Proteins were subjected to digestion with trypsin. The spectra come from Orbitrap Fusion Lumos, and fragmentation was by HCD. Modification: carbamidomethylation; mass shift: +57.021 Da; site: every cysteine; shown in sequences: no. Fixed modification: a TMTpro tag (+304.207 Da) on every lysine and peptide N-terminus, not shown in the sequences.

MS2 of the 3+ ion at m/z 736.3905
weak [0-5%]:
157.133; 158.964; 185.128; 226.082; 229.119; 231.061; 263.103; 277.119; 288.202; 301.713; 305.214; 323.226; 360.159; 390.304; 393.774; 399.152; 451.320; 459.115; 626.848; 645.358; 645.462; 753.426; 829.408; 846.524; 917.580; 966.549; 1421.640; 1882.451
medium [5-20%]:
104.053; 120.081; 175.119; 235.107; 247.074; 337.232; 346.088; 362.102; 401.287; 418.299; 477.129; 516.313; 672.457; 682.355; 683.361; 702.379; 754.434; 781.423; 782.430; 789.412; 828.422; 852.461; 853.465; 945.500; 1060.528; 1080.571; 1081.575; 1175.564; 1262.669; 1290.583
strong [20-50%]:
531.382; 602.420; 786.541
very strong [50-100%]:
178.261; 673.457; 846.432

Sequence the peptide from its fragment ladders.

Neutral precursor mass: 2206.150 Da, from m/z 736.3905 at charge 3+.

y ladder from the C-terminus, baseline water + proton = 19.018:
y1 175.119: +156.101 = R
y2 288.202: +113.083 = L/I
y3 401.287: +113.085 = L/I
y4 516.313: +115.026 = D
y5 645.358: +129.045 = E
y6 702.379: +57.021 = G
y7 789.412: +87.033 = S
y8 846.432: +57.020 = G
y9 945.500: +99.068 = V
y10 1060.528: +115.028 = D
y11 1175.564: +115.036 = D
y12 1290.583: +115.019 = D
Gap from the last y ion to MH+: 916.57 = residues not identified by this step

Series: b; read from: N-terminus; start: a proton (1.007):
b1 418.299: +417.292 = L/I with the terminal +304.21
b2 531.382: +113.083 = L/I
b3 602.420: +71.038 = A
b4 673.457: +71.037 = A
b5 786.541: +113.084 = L/I
b6 917.580: +131.039 = M
b? 1262.669: +345.089 = residues not identified by this step

We match the spectrum to LLAALMDDDVGSGEDLLR, calculated mass 2206.148 Da. These steps cannot tell L from I.

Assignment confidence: very high, 99%
Explained peaks: y_1+ 175.119; y_2+ 288.202; y_3+ 401.287; y_4+ 516.313; y_5+ 645.358; y_6+ 702.379; y_7+ 789.412; y_8+ 846.432; y_9+ 945.500; y_10+ 1060.528; y_11+ 1175.564; y_12+ 1290.583; b_1+ 418.299; b_2+ 531.382; b_3+ 602.420; b_4+ 673.457; b_5+ 786.541; b_6+ 917.580; b_9+ 1262.669; y_8-H2O+ 828.422; y_8-NH3+ 829.408; a_1+ 390.304; a_4+ 645.462; internal LA-CO 157.133; internal LA 185.128; internal DL 229.119; internal DD 231.061; internal MD 247.074; internal DDD 346.088; internal LMD 360.159; internal MDD 362.102; internal MDDD 477.129; imm. M 104.053; whole tag 305.214